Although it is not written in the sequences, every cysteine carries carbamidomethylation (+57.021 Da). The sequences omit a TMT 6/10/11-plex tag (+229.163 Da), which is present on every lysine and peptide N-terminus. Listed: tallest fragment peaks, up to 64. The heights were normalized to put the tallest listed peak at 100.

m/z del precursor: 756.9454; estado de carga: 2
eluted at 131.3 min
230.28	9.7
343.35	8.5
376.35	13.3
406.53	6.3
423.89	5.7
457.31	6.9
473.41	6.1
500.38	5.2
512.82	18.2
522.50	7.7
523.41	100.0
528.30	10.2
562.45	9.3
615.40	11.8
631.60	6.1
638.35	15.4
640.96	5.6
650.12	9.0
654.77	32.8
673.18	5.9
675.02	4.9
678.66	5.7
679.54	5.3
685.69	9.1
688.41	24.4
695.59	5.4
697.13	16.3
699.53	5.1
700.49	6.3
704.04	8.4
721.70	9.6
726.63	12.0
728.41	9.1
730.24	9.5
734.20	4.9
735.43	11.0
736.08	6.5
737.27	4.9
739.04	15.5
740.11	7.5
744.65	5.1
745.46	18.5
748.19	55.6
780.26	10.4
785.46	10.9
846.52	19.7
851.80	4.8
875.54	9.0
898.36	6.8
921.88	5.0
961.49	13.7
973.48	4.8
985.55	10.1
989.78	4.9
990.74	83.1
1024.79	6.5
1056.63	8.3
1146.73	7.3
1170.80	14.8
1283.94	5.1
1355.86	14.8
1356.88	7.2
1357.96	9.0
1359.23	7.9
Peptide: LDQVFGTFK (90%)
Mods: only the fixed ones; Molecular formula: C66[13C]8H115N13[15N]2O18; Precursor error: +0.6 ppm; Bond coverage: 5 of 8; Protein match: 60S ribosomal protein L4-B (PAPYR_3199, A0ABQ8UQ40); Residues: 846-854; Protein's organism: Paratrimastix pyriformis; Observed mass: 1511.876 Da
Peak assignments: {"y1": 376.35, "y2": 523.41, "y7 2+": 528.30, "y8": 1170.80, "b1": 343.35, "b4": 685.69, "b7": 990.74, "b7-NH3": 973.48, "p-H2O 2+": 748.19}

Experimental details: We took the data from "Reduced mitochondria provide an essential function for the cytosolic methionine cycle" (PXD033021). The sample was prepared from Paratrimastix pyriformis. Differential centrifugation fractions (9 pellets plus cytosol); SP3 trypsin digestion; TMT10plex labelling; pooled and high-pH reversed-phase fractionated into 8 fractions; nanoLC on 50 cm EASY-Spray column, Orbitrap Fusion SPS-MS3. Conditions of this sample: material: cells; tmt channels: differential centrifugation subcellular fractions (LOPIT). Peptides were generated by digestion with trypsin. Instrument = Orbitrap Fusion; fragmentation = CID. Fragment masses are of low resolution, good to about 0.5 m/z.